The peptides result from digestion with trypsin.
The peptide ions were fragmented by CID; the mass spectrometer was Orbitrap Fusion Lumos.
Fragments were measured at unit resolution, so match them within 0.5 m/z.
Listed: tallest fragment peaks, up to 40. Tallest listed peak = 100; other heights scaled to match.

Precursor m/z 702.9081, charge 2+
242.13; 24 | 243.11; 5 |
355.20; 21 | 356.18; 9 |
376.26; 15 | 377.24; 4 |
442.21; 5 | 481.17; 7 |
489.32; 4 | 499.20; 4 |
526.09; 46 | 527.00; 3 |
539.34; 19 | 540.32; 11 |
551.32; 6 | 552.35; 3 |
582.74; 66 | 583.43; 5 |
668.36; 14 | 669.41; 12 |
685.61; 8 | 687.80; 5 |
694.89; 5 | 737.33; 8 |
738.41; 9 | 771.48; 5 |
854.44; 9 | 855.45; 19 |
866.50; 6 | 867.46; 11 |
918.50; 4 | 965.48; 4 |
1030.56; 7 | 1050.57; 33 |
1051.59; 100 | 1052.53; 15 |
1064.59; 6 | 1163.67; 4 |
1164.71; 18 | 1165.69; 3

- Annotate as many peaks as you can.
  376.26 [y(1)] | 539.34 [y(2)] | 668.36 [y(3)] | 854.44 [y(4)] | 1050.57 [y(6)] | 526.09 [y(6)^2] | 1163.67 [y(7)] | 582.74 [y(7)^2] | 242.13 [b(2)] | 355.20 [b(3)] | 551.32 [b(5)] | 737.33 [b(6)] | 866.50 [b(7)] | 377.24 [y(1) iso1]

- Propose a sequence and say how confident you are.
  LQLPVWEYK[+229.1629] (confidence 0.99)